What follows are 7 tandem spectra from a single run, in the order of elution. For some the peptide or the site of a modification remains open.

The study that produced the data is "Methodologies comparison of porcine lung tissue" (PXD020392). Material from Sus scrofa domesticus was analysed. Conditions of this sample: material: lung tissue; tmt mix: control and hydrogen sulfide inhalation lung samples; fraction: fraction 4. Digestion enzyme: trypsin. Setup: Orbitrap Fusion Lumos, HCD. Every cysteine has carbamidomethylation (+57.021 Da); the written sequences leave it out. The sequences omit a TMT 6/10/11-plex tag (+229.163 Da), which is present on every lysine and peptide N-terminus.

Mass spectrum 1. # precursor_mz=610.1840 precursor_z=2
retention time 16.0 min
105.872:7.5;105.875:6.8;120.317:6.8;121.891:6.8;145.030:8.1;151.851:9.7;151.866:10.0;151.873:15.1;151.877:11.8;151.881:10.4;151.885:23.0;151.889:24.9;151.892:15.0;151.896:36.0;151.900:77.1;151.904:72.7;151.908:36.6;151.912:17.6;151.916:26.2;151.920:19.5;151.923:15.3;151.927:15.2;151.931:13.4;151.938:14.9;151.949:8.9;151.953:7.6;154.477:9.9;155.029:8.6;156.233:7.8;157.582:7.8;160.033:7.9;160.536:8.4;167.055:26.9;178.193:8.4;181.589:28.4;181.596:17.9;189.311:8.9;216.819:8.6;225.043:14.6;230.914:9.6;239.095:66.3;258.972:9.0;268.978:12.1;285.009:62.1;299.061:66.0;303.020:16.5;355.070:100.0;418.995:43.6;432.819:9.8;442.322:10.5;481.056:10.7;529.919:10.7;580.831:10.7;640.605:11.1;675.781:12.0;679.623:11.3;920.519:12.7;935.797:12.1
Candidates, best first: no reliable match

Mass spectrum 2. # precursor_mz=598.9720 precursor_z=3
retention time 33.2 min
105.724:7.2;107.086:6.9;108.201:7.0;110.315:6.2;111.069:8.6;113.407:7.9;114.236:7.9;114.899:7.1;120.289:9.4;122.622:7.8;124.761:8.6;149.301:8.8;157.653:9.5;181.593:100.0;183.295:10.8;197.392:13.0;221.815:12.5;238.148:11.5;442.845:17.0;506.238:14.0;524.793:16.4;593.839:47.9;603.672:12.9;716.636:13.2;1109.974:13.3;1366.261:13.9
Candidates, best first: unknown

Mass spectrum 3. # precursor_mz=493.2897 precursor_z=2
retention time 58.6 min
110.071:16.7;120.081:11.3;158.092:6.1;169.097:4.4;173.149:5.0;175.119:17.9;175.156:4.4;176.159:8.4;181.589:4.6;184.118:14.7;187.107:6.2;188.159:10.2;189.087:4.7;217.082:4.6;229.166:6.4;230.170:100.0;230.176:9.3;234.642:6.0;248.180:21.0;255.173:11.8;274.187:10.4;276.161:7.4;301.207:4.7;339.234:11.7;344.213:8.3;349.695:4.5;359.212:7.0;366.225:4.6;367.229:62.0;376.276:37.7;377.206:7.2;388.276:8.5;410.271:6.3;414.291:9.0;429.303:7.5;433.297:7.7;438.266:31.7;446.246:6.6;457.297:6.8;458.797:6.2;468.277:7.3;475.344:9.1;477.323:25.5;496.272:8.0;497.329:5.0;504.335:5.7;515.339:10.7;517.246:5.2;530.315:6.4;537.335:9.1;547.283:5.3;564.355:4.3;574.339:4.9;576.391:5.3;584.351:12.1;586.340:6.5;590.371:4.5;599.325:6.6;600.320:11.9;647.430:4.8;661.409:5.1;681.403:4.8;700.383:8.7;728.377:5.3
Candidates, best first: none found

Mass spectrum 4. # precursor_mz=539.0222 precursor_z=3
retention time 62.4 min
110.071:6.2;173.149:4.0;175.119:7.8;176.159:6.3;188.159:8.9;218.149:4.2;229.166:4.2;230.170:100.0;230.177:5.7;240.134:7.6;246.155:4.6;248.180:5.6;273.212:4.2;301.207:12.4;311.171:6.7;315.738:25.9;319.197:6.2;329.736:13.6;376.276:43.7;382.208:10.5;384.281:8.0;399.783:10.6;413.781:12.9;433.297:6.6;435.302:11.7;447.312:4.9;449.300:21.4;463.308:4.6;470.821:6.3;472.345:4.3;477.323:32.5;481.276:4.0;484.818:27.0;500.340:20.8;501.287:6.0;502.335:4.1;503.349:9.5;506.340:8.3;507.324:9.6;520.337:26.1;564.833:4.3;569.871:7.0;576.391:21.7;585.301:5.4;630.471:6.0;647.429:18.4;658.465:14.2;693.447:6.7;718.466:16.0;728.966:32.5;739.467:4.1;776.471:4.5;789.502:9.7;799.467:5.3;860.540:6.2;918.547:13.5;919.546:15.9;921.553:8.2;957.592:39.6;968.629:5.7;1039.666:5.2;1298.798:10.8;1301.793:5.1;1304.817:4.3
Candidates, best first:
1) AGVPKAGVTK (30%)
2) AGVPKGAVTK (20%)
What each peak is under the best match:
230.17 → cleaved tag
273.21 → a1
301.21 → b1
376.28 → y1
477.32 → y2
520.34 → b7 2+
569.87 → b8 2+
576.39 → y3
1039.67 → b7

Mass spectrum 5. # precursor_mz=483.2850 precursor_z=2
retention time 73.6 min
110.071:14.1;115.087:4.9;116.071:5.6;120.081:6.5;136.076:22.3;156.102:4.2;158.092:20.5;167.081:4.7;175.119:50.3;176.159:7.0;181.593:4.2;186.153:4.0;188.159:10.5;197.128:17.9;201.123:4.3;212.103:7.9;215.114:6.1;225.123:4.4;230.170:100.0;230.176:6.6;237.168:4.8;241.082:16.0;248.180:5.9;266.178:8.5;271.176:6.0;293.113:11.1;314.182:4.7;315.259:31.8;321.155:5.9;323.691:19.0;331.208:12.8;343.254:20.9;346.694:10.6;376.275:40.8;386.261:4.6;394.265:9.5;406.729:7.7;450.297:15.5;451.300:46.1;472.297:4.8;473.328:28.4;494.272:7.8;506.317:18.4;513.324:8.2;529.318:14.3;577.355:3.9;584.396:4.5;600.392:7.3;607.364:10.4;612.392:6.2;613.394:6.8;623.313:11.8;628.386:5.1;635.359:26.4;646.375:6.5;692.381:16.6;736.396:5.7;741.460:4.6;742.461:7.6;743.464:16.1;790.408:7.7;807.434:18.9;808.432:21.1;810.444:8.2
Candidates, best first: no reliable match

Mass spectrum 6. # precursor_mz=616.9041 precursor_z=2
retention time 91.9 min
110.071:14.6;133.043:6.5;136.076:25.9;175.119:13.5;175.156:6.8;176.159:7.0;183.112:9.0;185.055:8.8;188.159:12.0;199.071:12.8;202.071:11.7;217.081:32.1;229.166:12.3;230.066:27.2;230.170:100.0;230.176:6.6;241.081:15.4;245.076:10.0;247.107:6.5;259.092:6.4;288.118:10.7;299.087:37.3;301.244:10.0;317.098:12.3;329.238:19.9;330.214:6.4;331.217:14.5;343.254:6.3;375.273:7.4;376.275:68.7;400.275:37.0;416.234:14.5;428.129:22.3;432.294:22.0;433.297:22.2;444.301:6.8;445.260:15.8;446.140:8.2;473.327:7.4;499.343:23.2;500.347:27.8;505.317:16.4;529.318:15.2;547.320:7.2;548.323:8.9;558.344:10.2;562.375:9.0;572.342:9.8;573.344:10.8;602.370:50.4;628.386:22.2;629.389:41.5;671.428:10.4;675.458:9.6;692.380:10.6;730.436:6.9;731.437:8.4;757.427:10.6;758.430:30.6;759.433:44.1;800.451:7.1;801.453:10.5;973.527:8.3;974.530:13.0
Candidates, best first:
1) AVASLSVK (40%)
2) SQILSVK (5%)
What each peak is under the best match:
230.17 → cleaved tag
376.28 → y1
400.28 → b2
558.34 → b4
562.38 → y3
671.43 → b5
675.46 → y4

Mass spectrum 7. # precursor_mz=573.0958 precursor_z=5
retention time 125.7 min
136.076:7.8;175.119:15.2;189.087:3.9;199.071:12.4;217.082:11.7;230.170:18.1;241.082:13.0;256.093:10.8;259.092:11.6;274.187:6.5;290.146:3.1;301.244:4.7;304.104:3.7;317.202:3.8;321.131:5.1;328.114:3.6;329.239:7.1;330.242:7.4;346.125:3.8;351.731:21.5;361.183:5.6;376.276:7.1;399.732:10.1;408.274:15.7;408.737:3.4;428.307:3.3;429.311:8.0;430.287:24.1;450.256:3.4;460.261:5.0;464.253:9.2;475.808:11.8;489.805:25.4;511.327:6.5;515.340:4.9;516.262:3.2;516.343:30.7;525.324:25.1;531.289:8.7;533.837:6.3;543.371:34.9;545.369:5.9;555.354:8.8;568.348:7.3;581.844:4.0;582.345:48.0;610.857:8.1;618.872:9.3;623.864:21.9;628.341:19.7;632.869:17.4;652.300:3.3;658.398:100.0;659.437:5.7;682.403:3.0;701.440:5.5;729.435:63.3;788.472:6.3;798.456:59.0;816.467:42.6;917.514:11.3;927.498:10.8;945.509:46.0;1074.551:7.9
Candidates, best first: no confident match